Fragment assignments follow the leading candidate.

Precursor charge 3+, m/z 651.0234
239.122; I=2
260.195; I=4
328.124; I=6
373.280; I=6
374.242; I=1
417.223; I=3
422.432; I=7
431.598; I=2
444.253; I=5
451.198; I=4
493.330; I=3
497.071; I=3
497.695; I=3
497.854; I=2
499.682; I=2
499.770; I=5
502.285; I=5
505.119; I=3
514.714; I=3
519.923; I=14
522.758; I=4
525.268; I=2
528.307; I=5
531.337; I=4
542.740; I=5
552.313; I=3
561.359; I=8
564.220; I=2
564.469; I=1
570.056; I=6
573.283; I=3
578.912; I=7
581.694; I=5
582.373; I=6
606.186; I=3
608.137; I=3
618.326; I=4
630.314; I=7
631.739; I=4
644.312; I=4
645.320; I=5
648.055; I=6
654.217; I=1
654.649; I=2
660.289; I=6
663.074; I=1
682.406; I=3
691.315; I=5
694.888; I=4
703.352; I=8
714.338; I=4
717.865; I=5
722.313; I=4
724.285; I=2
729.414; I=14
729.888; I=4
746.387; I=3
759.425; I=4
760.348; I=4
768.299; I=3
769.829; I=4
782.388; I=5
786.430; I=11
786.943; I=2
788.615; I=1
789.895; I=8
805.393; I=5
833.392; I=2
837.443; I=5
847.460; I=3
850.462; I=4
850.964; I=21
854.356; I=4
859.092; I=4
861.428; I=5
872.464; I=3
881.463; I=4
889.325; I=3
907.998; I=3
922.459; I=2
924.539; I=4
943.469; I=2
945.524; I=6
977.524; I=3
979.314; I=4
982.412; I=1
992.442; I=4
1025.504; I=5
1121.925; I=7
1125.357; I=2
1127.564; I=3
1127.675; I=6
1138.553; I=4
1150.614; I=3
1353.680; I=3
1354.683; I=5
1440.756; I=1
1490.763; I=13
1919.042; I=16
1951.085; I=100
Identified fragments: -
Rank 1: no reliable match

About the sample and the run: Sample from Homo sapiens. Recorded for this sample: material: esophageal biopsy. The protease used was trypsin. Note that the instrument was timsTOF Pro 2.